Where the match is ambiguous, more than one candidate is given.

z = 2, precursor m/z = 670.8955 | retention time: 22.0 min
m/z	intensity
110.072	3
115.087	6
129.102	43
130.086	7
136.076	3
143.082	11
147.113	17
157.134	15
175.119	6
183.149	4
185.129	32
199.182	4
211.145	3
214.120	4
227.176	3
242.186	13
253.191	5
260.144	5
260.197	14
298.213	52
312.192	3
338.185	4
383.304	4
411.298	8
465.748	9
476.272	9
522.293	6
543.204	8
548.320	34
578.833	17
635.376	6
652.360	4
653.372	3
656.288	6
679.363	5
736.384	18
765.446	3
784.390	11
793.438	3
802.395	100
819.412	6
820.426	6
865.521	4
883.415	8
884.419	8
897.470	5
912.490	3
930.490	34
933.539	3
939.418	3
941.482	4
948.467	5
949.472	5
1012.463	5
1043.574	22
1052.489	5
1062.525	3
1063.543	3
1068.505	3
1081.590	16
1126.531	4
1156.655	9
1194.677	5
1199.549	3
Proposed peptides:
1. ALLLKPNDSEIK: high, 99%
Modifications: none
Theoretical neutral mass: 1339.7711 Da
Explained intensity: 70%
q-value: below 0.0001
From protein: Tetratricopeptide TPR_1 repeat-containing protein (Celly_1146, F0RFM6)
Position in protein: 80-91
Order not fixed by the main ion series: P6-D8, S9-E10
Peak assignments:
110.072	3	?
115.087	6	?
129.102	43	y1-H2O
130.086	7	y1-NH3
136.076	3	?
143.082	11	?
147.113	17	y1
157.134	15	a2
175.119	6	?
183.149	4	?
185.129	32	b2
199.182	4	int LL-CO
211.145	3	?
214.120	4	?
227.176	3	int LL
242.186	13	y2-H2O
253.191	5	?
260.144	5	?
260.197	14	y2
298.213	52	b3
312.192	3	?
338.185	4	?
383.304	4	a4
411.298	8	b4
465.748	9	y8^2
476.272	9	y4
522.293	6	y9^2
543.204	8	int PNDSE
548.320	34	?
578.833	17	y10^2
635.376	6	y11^2
652.360	4	?
653.372	3	?
656.288	6	int PNDSEI
679.363	5	?
736.384	18	?
765.446	3	?
784.390	11	y7-H2O
793.438	3	?
802.395	100	y7
819.412	6	?
820.426	6	?
865.521	4	b8
883.415	8	?
884.419	8	?
897.470	5	?
912.490	3	?
930.490	34	y8
933.539	3	?
939.418	3	?
941.482	4	?
948.467	5	?
949.472	5	?
1012.463	5	?
1043.574	22	y9
1052.489	5	?
1062.525	3	?
1063.543	3	?
1068.505	3	?
1081.590	16	b10
1126.531	4	?
1156.655	9	y10
1194.677	5	b11
1199.549	3	?
Further peaks fit a co-eluting peptide: AAANEM(ox)GMPLYR, charge 2, m/z 670.31; its peaks: 143.082 = b2, 175.119 = y1, 214.120 = b3, 338.185 = y2, 548.320 = y4, 679.363 = y5, 736.384 = y6, 883.415 = y7, 1012.463 = y8

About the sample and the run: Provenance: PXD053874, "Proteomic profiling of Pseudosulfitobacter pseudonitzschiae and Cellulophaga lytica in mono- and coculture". Species in the dataset: Cellulophaga lytica and Pseudosulfitobacter pseudonitzschiae. Sample conditions: material: cells from agar colonies; medium: RMAR agar (1.2% agar). The protein sample was treated with trypsin for digestion. The mass spectrometer used was Orbitrap Exploris 480, with HCD as the fragmentation method.